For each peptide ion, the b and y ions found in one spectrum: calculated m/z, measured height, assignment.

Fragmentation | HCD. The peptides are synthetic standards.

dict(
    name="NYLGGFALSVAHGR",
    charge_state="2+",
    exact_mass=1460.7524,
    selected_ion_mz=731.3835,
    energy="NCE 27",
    peaks=[
    (175.1190, 3, "y1"),
    (232.1404, 8, "y2"),
    (278.1135, 42, "b2"),
    (369.1993, 10, "y3"),
    (391.1976, 35, "b3"),
    (440.2365, 16, "y4"),
    (448.2191, 4, "b4"),
    (479.2669, 2, "y9^2"),
    (505.2405, 3, "b5"),
    (507.7776, 2, "y10^2"),
    (536.2883, 16, "y11^2"),
    (539.3049, 6, "y5"),
    (592.8304, 44, "y12^2"),
    (626.3369, 28, "y6"),
    (652.3090, 2, "b6"),
    (674.3621, 9, "y13^2"),
    (739.4210, 24, "y7"),
    (810.4581, 29, "y8"),
    (836.4301, 2, "b8"),
    (957.5265, 12, "y9"),
    (1014.5479, 20, "y10"),
    (1071.5695, 100, "y11"),
    (1184.6534, 33, "y12"),
    (1230.6266, 3, "b12"),
    (1287.6481, 2, "b13")
]
)

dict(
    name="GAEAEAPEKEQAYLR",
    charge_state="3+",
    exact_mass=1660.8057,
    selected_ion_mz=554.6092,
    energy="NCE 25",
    peaks=[
    (129.0659, 24, "b2"),
    (175.1190, 1, "y1"),
    (226.1368, 1, "y3^2"),
    (258.1085, 19, "b3"),
    (261.6554, 1, "y4^2"),
    (288.2030, 1, "y2"),
    (325.6847, 1, "y5^2"),
    (329.1456, 10, "b4"),
    (390.2060, 1, "y6^2"),
    (442.2114, 1, "b9^2"),
    (451.2664, 4, "y3"),
    (454.2534, 4, "y7^2"),
    (458.1881, 6, "b5"),
    (506.7327, 1, "b10^2"),
    (518.7747, 2, "y8^2"),
    (522.3035, 7, "y4"),
    (529.2253, 7, "b6"),
    (567.3011, 100, "y9^2"),
    (570.7620, 1, "b11^2"),
    (602.8196, 67, "y10^2"),
    (606.2806, 1, "b12^2"),
    (626.2780, 1, "b7"),
    (650.3621, 3, "y5"),
    (667.3409, 50, "y11^2"),
    (702.8595, 64, "y12^2"),
    (755.3206, 1, "b8"),
    (767.3808, 31, "y13^2"),
    (779.4046, 2, "y6"),
    (883.4156, 1, "b9"),
    (907.4996, 1, "y7"),
    (1012.4582, 1, "b10"),
    (1036.5422, 1, "y8"),
    (1133.5950, 1, "y9"),
    (1140.5167, 1, "b11"),
    (1204.6321, 1, "y10"),
    (1211.5538, 1, "b12")
]
)

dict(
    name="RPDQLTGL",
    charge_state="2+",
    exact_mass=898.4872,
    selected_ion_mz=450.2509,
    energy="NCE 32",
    peaks=[
    (132.1019, 78, "y1"),
    (189.1234, 81, "y2"),
    (249.1270, 6, "b4^2"),
    (254.1611, 17, "b2"),
    (290.1711, 14, "y3"),
    (356.1928, 13, "b6^2"),
    (369.1881, 48, "b3"),
    (497.2467, 100, "b4"),
    (610.3307, 59, "b5"),
    (711.3784, 51, "b6"),
    (768.3999, 47, "b7")
]
)